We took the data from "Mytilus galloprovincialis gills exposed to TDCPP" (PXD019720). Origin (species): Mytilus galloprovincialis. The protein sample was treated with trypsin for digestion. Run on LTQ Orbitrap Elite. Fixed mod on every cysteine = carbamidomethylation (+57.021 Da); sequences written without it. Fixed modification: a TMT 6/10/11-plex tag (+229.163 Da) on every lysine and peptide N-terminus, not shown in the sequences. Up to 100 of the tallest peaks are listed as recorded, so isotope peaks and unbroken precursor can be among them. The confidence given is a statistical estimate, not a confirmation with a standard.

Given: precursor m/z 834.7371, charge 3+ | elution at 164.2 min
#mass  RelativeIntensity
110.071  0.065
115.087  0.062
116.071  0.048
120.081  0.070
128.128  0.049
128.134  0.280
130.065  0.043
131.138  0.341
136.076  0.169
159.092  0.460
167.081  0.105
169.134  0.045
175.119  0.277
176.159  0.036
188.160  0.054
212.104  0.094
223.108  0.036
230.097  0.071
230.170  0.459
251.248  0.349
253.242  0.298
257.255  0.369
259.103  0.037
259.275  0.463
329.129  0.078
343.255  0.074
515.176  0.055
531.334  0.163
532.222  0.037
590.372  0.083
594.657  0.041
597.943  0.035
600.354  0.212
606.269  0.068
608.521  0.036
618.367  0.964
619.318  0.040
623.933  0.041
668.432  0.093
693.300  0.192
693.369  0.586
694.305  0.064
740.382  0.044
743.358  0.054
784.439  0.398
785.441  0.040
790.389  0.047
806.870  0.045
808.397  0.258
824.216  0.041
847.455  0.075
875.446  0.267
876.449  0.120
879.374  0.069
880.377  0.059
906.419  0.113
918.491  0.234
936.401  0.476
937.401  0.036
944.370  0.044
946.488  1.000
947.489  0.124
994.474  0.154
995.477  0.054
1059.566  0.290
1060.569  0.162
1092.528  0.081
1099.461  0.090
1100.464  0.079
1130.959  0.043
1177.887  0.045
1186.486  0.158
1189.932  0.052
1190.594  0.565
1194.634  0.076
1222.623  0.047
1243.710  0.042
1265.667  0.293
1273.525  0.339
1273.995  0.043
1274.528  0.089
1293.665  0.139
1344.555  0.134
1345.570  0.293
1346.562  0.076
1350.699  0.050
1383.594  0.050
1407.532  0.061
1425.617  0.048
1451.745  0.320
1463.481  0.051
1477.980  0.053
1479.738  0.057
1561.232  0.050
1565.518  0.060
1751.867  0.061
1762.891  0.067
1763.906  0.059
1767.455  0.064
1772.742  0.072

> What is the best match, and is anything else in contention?
LTSSPCALVASSYGWSGNMER
Estimated probability: 99%
Other candidates: nothing close

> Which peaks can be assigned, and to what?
{"128.128": "tag reporter", "128.134": "tag reporter", "131.138": "tag reporter", "136.076": "imm. Y", "159.092": "imm. W", "175.119": "y1", "230.170": "cleaved tag", "259.103": "SGN internal", "329.129": "PCA internal", "343.255": "b1", "531.334": "b3", "532.222": "y4-NH3", "590.372": "a4", "600.354": "b4-H2O", "606.269": "y5", "618.367": "b4", "693.300": "y6", "694.305": "y6 iso1", "847.455": "a6", "875.446": "b6", "876.449": "b6 iso1", "879.374": "y7", "880.377": "y7 iso1", "918.491": "a7", "936.401": "y8", "937.401": "y8 iso1", "946.488": "b7", "947.489": "b7 iso1", "1059.566": "b8", "1060.569": "b8 iso1", "1099.461": "y9", "1100.464": "y9 iso1", "1186.486": "y10", "1273.525": "y11", "1274.528": "y11 iso1", "1344.555": "y12", "1425.617": "y13-H2O"}

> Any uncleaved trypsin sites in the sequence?
No missed cleavages.

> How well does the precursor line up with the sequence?
m/z (calc) = 834.7367; error = +0.5 ppm.

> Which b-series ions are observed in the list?
b1, b3, b4, b6, b7 and b8.

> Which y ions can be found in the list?
y1, y5, y6, y7, y8, y9, y10, y11 and y12.